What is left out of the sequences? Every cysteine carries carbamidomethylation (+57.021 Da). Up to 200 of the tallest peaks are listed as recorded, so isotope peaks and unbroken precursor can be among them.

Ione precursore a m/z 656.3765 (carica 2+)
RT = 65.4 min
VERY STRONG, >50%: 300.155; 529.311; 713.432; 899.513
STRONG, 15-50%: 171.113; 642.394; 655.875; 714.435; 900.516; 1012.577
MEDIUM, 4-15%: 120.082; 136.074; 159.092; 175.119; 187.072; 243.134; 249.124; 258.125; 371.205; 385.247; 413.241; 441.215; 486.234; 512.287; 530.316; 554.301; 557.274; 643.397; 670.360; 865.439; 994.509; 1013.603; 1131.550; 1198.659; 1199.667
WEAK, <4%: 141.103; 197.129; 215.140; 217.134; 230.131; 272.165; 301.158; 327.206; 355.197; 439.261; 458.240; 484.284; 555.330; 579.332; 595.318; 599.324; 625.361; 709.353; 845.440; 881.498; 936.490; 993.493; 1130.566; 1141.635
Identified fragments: 175.12 is y1 +R | 529.31 is y5 | 642.39 is y6 +L | 713.43 is y7 +A | 899.51 is y8 +W | 1141.64 is y10 +EL | 1198.66 is y11 +G | 171.11 is b2 +IG | 300.16 is b3 +E | 413.24 is b4 +L | 599.32 is b5 +W | 670.36 is b6 +A | 512.29 is y5-NH3 | 881.50 is y8-H2O | 385.25 is a4 | 187.07 is int. GE | 215.14 is int. EL-CO | 230.13 is int. WA-CO | 243.13 is int. EL | 258.13 is int. WA | 355.20 is int. PSAV | 486.23 is int. GELW | 159.09 is immonium W | 301.16 is b3 isotope | 530.32 is y5 isotope | 643.40 is y6 isotope | 714.44 is y7 isotope | 900.52 is y8 isotope | 1199.67 is y11 isotope
Top hit: IGELWALPSAVR (confident, 99%)
Modified residues: none
Monoisotopic mass: 1310.7347 Da
Precursor mass error: +2.9 ppm
Intensity explained: 79%
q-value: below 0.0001
Source protein: Cyclic beta 1-2 glucan synthetase (BruAb1_0108, Q57FR0)
Protein's organism: Brucella abortus
Neutral mass: 1310.738 Da
Stretches of unproven order: P8-V11

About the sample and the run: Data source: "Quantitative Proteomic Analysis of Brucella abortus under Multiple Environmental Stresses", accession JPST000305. Species sampled: Brucella abortus. Sample conditions: strain: 104-M; material: cells. Digested with trypsin. Data acquired on Q Exactive.